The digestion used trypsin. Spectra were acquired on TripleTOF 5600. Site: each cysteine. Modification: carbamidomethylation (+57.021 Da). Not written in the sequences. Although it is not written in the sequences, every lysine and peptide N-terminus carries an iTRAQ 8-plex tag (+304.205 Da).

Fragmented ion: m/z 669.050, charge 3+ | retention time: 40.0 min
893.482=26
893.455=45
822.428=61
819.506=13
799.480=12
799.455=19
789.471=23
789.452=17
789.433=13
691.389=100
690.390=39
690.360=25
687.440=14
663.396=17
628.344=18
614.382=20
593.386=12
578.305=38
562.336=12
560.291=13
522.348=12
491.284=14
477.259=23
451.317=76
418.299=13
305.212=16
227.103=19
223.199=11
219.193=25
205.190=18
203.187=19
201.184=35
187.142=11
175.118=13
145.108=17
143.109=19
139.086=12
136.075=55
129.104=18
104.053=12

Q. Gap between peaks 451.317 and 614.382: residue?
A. A residue mass of 163.063, that of tyrosine (Y), matches the observed gap of 163.065.

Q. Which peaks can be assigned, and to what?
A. 451.32 [y1 +K], 614.38 [y2 +Y], 799.46 [y4 +GQ], 477.26 [b2 +GD], 578.31 [b3 +T], 691.39 [b4 +L], 822.43 [b5 +M], 893.46 [b6 +A], 560.29 [b3-H2O], 663.40 [a4], 104.05 [Imm-M], 136.08 [Imm-Y], 305.21 [whole tag]

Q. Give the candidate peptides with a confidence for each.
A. GDTLMAVTLGQYK
Posterior probability: 90%

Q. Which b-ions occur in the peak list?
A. b2, b3, b4, b5 and b6.